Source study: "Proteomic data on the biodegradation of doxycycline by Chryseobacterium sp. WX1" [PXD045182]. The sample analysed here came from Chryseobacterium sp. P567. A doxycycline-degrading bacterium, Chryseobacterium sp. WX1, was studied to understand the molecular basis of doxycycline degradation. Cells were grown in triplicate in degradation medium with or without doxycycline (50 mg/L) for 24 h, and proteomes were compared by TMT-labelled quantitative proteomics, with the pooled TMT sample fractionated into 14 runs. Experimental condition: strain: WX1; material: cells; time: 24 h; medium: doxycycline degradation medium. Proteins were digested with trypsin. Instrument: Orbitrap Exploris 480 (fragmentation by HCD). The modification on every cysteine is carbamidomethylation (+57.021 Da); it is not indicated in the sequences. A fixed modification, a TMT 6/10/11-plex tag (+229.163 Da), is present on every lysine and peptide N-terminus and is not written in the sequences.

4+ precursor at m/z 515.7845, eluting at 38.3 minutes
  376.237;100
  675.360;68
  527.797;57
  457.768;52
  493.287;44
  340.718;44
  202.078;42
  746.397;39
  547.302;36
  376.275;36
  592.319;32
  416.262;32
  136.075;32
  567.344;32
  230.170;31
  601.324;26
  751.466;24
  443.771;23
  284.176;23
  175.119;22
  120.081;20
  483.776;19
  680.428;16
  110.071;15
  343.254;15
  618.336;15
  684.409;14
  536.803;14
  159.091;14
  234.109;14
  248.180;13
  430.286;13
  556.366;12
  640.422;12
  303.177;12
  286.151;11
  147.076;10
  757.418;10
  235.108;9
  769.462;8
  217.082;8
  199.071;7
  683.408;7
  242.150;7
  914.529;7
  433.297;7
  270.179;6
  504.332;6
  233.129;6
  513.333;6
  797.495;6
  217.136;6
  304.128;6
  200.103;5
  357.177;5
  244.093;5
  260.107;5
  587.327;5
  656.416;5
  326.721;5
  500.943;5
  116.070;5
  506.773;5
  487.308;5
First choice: ISHLAYASEIAGAMLQR (99%)
Molecular formula: C88[13C]4H151N24[15N]O26S
Precursor error: +0.1 ppm
Share of listed intensity explained: 72%
Bonds covered: 16 of 16
Measured neutral mass: 2059.109 Da
Order not fixed by the main ion series: none
Ion assignments:
  376.237;100 <b5²⁺>
  675.360;68 <y6>
  527.797;57 <b8-H2O²⁺>
  457.768;52 <b6²⁺>
  493.287;44 <b7²⁺>
  340.718;44 <b4²⁺>
  202.078;42 <?>
  746.397;39 <y7>
  547.302;36 <y4>
  376.275;36 <?>
  592.319;32 <b9-H2O²⁺>
  416.262;32 <y3>
  136.075;32 <imm Y>
  567.344;32 <b3>
  230.170;31 <cleaved tag>
  601.324;26 <b9²⁺>
  751.466;24 <b5>
  443.771;23 <?>
  284.176;23 <b3²⁺>
  175.119;22 <y1>
  120.081;20 <?>
  483.776;19 <?>
  680.428;16 <b4>
  110.071;15 <imm H>
  343.254;15 <b1>
  618.336;15 <y5>
  684.409;14 <?>
  536.803;14 <b8²⁺>
  159.091;14 <?>
  234.109;14 <?>
  248.180;13 <?>
  430.286;13 <b2>
  556.366;12 <?>
  640.422;12 <?>
  303.177;12 <y2>
  286.151;11 <y2-NH3>
  147.076;10 <?>
  757.418;10 <b13²⁺>
  235.108;9 <internal AY>
  769.462;8 <?>
  217.082;8 <internal SE>
  199.071;7 <internal SE-H2O>
  683.408;7 <?>
  242.150;7 <internal LQ>
  914.529;7 <b6>
  433.297;7 <?>
  270.179;6 <?>
  504.332;6 <?>
  233.129;6 <?>
  513.333;6 <?>
  797.495;6 <?>
  217.136;6 <?>
  304.128;6 <?>
  200.103;5 <internal AGA>
  357.177;5 <?>
  244.093;5 <?>
  260.107;5 <internal GAM>
  587.327;5 <?>
  656.416;5 <?>
  326.721;5 <?>
  500.943;5 <?>
  116.070;5 <?>
  506.773;5 <?>
  487.308;5 <?>